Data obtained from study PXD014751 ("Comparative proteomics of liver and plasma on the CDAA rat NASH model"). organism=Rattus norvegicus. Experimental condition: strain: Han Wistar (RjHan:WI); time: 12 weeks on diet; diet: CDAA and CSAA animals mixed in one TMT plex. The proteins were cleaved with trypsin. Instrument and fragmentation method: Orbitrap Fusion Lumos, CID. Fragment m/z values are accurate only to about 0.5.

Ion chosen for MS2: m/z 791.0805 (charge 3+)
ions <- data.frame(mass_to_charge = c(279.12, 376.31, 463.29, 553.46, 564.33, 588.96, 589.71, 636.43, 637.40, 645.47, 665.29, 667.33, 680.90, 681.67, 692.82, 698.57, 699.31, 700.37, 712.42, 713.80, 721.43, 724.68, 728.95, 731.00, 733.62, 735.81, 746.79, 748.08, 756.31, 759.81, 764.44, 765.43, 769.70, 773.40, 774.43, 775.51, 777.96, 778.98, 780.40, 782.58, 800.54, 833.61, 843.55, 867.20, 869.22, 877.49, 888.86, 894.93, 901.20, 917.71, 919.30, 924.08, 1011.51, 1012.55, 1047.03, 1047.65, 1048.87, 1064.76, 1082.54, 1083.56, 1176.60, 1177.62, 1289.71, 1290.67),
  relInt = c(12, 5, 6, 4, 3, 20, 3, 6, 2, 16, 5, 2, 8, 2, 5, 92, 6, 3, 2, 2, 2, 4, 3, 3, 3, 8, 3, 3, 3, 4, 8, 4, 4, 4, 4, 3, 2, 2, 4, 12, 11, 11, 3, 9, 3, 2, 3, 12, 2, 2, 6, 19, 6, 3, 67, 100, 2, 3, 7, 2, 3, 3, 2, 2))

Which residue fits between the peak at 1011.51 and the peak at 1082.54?
The observed gap, 71.03, agrees with the residue mass of alanine (A), 71.04.

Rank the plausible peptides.
[+229.1629]-EEYILNNAIASC[+57.0215]QK[+229.1629]PY
Confidence: almost certain

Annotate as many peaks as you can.
279.12 y2
588.96 b8++
636.43 y3
637.40 y3 M+1
645.47 b9++
680.90 b10++
748.08 y11++
877.49 b5
1011.51 y6
1012.55 y6 M+1
1047.03 b14++
1082.54 y7
1083.56 y7 M+1
1176.60 b8
1289.71 b9

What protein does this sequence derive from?
3-hydroxyisobutyryl-CoA hydrolase, mitochondrial (Hibch, Q5XIE6), residues 119 to 134.

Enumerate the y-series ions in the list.
y2, y3, y6, y7 and y11.

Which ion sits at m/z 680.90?
The ion b10++ gives the peak at m/z 680.90; it corresponds to the first 10 residues (EEYILNNAIA), charge 2+.

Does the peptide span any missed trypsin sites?
Zero missed sites.